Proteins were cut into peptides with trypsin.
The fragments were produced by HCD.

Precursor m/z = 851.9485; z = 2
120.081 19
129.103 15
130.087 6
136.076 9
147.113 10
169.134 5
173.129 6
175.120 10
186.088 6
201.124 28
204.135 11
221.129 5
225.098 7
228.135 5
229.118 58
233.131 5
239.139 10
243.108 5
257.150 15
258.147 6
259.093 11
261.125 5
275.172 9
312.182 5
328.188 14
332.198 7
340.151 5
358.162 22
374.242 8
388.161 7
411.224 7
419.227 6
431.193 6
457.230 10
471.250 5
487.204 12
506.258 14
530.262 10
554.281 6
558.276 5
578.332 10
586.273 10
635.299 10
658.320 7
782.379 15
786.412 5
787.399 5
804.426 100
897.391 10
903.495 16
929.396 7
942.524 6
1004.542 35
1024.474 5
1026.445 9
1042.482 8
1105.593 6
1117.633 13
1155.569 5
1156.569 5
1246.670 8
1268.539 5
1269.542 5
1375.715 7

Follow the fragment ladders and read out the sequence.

Precursor m/z 851.9485, charge 2+, neutral mass 1701.882 Da.

The y ladder begins at 19.018 (water plus a proton) and is read from the C-terminus:
y1 147.113: +128.095 = K
y2 275.172: +128.059 = Q
y3 374.242: +99.070 = V
y5 578.332: +204.090 = a gap consistent with F + G
y7 804.426: +226.094 = a gap consistent with E + P
y8 903.495: +99.069 = V
y9 1004.542: +101.047 = T
y10 1117.633: +113.091 = L/I
y11 1246.670: +129.037 = E
y12 1375.715: +129.045 = E
From the last y ion up to MH+: 327.17 = residues left unassigned

Here is the b series, read from the N-terminus and starting from a proton (1.007):
b2 229.118: +228.111 = a gap consistent with D + L/I, or E + V, or M + P
b3 328.188: +99.070 = V
b4 457.230: +129.042 = E
b5 586.273: +129.043 = E

Sequence with mass gaps: {228.111}VEELTV{226.094}{204.090}VQK. Leu and Ile weigh the same, so both are written L.

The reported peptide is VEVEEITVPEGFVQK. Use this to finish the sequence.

- VE: calculated 228.111, observed 228.111
- PE: calculated 226.095, observed 226.094
- GF: calculated 204.090, observed 204.090
Total: 1701.883 Da calculated, 1701.882 Da from the precursor.

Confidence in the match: very high
Matched peaks:
120.081	Imm-F
129.103	y1-H2O
130.087	y1-NH3
147.113	y1
201.124	a2
228.135	internal VQ
229.118	b2
258.147	y2-NH3
259.093	internal EE
275.172	y2
328.188	b3
340.151	internal EVE-H2O
358.162	internal EVE
374.242	y3
431.193	internal PEGF
457.230	b4
487.204	internal EVEE
530.262	internal PEGFV
558.276	a5
578.332	y5
586.273	b5
658.320	internal PEGFVQ
786.412	y7-H2O
787.399	y7-NH3
804.426	y7
903.495	y8
1004.542	y9
1117.633	y10
1246.670	y11
1375.715	y12